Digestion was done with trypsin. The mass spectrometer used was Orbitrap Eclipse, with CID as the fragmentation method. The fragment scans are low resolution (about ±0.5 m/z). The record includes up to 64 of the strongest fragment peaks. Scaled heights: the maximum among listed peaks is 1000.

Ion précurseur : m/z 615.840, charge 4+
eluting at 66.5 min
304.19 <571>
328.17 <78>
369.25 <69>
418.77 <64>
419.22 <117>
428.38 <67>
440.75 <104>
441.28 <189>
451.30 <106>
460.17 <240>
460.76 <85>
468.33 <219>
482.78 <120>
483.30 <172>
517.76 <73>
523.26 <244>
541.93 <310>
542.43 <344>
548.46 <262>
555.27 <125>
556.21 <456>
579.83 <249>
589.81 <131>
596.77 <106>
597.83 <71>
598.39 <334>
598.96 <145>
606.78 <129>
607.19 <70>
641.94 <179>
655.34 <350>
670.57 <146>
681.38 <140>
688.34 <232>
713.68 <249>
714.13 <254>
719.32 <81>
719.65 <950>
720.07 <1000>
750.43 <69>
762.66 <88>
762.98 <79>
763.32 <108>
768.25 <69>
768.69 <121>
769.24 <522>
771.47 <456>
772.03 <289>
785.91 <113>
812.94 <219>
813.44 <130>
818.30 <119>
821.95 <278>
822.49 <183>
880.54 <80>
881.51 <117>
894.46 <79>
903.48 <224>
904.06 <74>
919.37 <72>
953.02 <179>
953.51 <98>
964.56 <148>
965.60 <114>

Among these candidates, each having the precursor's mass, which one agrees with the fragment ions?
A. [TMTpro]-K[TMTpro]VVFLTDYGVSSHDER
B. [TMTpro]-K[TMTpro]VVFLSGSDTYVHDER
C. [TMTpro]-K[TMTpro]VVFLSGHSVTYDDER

Choice B, [TMTpro]-K[TMTpro]VVFLSGSDTYVHDER. Ion types: b and y; matched: 16 for A, 28 for B and 19 for C.

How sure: near certain
Peaks accounted for:
304.19	y2
419.22	y3
556.21	y4
655.34	y5
328.17	y5(2+)
818.30	y6
919.37	y7
517.76	y8(2+)
589.81	y10(2+)
763.32	y13(2+)
369.25	b1(2+)
418.77	b2(2+)
468.33	b3(2+)
541.93	b4(2+)
598.39	b5(2+)
641.94	b6(2+)
670.57	b7(2+)
714.13	b8(2+)
771.47	b9(2+)
821.95	b10(2+)
903.48	b11(2+)
953.02	b12(2+)
720.07	b14(3+)
894.46	b11-H2O(2+)
812.94	y14(2+) or b10-H2O(2+)